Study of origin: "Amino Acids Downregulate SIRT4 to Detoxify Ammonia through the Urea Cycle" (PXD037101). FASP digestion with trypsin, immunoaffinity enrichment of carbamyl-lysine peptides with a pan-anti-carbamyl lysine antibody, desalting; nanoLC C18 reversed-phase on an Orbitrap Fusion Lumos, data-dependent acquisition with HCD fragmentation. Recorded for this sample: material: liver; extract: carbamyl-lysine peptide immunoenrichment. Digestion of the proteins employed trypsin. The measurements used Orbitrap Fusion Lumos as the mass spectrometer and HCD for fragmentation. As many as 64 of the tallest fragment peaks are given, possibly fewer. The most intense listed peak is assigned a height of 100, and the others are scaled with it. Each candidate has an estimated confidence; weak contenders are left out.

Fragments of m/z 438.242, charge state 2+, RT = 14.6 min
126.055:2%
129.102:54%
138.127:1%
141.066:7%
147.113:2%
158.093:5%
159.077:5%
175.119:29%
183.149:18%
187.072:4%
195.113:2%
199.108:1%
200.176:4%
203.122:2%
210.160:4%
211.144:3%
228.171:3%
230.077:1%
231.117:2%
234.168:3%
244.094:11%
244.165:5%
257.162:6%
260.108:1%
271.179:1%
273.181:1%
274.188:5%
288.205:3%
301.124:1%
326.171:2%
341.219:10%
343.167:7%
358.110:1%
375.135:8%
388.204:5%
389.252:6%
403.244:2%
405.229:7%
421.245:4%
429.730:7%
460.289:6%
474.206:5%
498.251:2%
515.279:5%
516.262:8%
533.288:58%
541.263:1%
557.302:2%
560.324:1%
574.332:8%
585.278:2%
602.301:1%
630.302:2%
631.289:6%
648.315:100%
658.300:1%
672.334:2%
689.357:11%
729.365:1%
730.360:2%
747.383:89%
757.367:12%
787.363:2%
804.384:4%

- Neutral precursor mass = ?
  Evaluating 2 × (m/z − 1.00728) gives 874.469 Da.

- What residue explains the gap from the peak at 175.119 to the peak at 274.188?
  Peak-to-peak difference 99.069; matches valine (V), residue mass 99.068.

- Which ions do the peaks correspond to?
  158.093,y1-NH3
175.119,y1
200.176,a2
203.122,internal-MV-CO
210.160,b2-H2O
211.144,b2-NH3
228.171,b2
231.117,internal-MV
244.094,internal-DQ
257.162,y2-NH3
260.108,internal-QM
274.188,y2
326.171,b3-NH3
375.135,internal-DQM
388.204,y3-NH3
405.229,y3
429.730,parent-NH3²⁺
474.206,internal-VDQM
515.279,y4-H2O
516.262,y4-NH3
533.288,y4
602.301,b5
630.302,y5-H2O
631.289,y5-NH3
648.315,y5
730.360,y6-NH3
747.383,y6

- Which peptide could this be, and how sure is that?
  KVDQMVR (prob. 0.99)

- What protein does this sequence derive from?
  Lysosomal alpha-mannosidase (Man2b1, O09159), residues 521 to 527.